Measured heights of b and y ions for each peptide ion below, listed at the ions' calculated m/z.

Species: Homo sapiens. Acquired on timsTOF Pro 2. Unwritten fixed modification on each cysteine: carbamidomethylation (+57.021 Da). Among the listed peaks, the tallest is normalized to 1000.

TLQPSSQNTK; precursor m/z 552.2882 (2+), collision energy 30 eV
1) 215.139|75 (b2)
2) 248.160|162 (y2)
3) 343.198|75 (b3)
4) 362.203|128 (y3)
5) 490.262|162 (y4)
6) 577.294|34 (y5)
7) 664.326|230 (y6)
8) 742.373|106 (b7)
9) 761.379|1000 (y7)
10) 889.437|31 (y8)
11) 1002.521|34 (y9)

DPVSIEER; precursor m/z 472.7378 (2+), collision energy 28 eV
1) 213.087|29 (b2)
2) 304.162|104 (y2)
3) 312.155|35 (b3)
4) 399.187|32 (b4)
5) 433.204|136 (y3)
6) 512.271|10 (b5)
7) 546.288|198 (y4)
8) 633.320|1000 (y5)
9) 732.389|349 (y6)
10) 770.357|11 (b7)
11) 829.441|23 (y7)

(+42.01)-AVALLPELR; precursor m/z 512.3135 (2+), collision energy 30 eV
1) 284.160|111 (b3)
2) 288.203|126 (y2)
3) 397.245|179 (b4)
4) 417.246|459 (y3)
5) 607.381|266 (b6)
6) 627.382|1000 (y5)
7) 736.424|135 (b7)
8) 811.504|184 (y7)